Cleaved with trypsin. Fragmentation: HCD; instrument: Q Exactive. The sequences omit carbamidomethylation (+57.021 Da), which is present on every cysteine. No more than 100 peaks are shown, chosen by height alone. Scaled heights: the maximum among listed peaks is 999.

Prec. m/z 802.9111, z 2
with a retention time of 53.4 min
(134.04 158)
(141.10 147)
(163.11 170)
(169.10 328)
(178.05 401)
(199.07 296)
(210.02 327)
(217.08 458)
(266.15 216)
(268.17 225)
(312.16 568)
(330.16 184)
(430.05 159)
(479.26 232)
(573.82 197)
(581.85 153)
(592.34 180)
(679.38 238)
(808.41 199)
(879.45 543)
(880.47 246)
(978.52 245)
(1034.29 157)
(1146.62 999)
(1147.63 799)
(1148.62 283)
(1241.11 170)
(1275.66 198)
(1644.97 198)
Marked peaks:
| m/z | ion |
|---|---|
| 479.26 | y4 |
| 592.34 | y5 |
| 679.38 | y6 |
| 808.41 | y7 |
| 879.45 | y8 |
| 978.52 | y9 |
| 1146.62 | y11 |
| 573.82 | y11^2 |
| 1275.66 | y12 |
| 217.08 | b2 |
| 330.16 | b3 |
| 199.07 | b2-H2O |
| 312.16 | b3-H2O |
| 141.10 | internal PA-CO |
| 169.10 | internal PA |
| 268.17 | internal PAV |
| 1147.63 | y11 M+1 |
| 1148.62 | y11 M+2 |
First choice: ESIEPAVAESLANFK (confidence 99%)
Elemental formula: C71H113N17O25 | Calculated mass: 1603.8094 Da | Explained intensity: 73% | Bonds covered: 9 of 14 | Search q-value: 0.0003 | Neutral mass: 1603.808 Da | Residues whose order the peaks leave open: E1-S2, P5-A6, A12-K15